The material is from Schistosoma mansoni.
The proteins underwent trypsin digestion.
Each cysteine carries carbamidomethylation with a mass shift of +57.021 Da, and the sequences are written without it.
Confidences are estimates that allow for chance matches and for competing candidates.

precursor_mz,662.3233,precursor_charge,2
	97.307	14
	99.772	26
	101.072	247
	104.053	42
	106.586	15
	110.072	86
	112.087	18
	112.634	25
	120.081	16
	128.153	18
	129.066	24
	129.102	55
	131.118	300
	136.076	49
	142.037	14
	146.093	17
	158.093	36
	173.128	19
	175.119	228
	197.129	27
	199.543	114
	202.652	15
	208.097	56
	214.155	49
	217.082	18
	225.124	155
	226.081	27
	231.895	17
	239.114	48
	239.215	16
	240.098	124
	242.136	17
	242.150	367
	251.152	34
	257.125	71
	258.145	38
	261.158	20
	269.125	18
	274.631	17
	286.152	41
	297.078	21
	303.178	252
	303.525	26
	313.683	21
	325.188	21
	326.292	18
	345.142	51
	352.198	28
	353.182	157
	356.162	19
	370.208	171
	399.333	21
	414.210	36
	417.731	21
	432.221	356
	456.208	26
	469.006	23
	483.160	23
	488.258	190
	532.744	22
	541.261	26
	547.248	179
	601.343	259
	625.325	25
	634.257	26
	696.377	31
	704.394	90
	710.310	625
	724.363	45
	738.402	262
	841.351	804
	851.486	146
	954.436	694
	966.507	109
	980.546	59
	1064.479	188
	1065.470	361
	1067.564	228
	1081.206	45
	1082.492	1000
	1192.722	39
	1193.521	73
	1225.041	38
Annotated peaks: y1 175.119 | y2 303.178 | y3 432.221 | y4 547.248 | y5 710.310 | y6 841.351 | y7 954.436 | y8 1082.492 | b2 242.150 | b3 370.208 | y1-NH3 158.093 | y2-NH3 286.152 | y3-H2O 414.210 | y8-H2O 1064.479 | y8-NH3 1065.470 | y8-H2O++ 532.744 | y9-NH3 1193.521 | b2-NH3 225.124 | b3-H2O 352.198 | b3-NH3 353.182 | a2 214.155 | internal QQ 257.125 | imm. Q 101.072 | imm. M 104.053 | imm. R-NH3 112.087 | imm. Y 136.076
Peptide candidates: {"IQQLMYDEQR": "firm"}
Mass error: +2.4 ppm | Intensity explained: 67% | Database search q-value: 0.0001 | Species: Schistosoma mansoni
Further peaks fit a co-eluting peptide: SGITDLHLANQR [z=2] - b3 258.145 | y4 488.258 | y5 601.343 | b7 724.363 | y6 738.402 | y7 851.486 | y8 966.507 | y9 1067.564